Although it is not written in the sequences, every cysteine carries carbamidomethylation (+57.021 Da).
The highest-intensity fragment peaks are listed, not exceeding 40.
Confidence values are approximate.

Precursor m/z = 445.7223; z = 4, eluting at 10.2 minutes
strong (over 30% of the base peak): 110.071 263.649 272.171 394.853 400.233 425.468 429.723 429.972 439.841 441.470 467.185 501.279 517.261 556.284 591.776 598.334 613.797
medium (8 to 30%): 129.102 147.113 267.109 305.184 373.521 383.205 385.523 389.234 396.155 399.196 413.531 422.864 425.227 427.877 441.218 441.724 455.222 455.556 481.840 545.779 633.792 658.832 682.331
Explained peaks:
272.171: y2 +PR
400.233: y3 +Q
501.279: y4 +T
598.334: y5 +P
556.284: y9²⁺
613.797: y10²⁺ +D
682.331: y11²⁺ +H
455.222: y11³⁺
591.776: b9²⁺
394.853: b9³⁺
383.205: y3-NH3
389.234: a3
429.723: precursor-CH4SO⁴⁺
441.218: precursor-H2O⁴⁺
441.470: precursor-NH3⁴⁺
110.071: immonium H
429.972: precursor-CH4SO⁴⁺ M+1
441.724: precursor-NH3⁴⁺ M+1
455.556: y11³⁺ M+1
Best hit: RM[+15.9949]LHDNRNEPTQPR (near certain, 99%)
PTMs: oxidation on M2 | Error: +0.4 ppm | Explained intensity: 62% | Bond coverage: 7 of 13 | Source protein: PDZ and LIM domain protein 3 (PDLIM3, Q53GG5) | Location: 235-248 | Protein's organism: Homo sapiens | Stretches of unproven order: R1-L3, N6-E9, P13-R14

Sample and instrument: The sample was taken from Homo sapiens. Precursors were fragmented using HCD.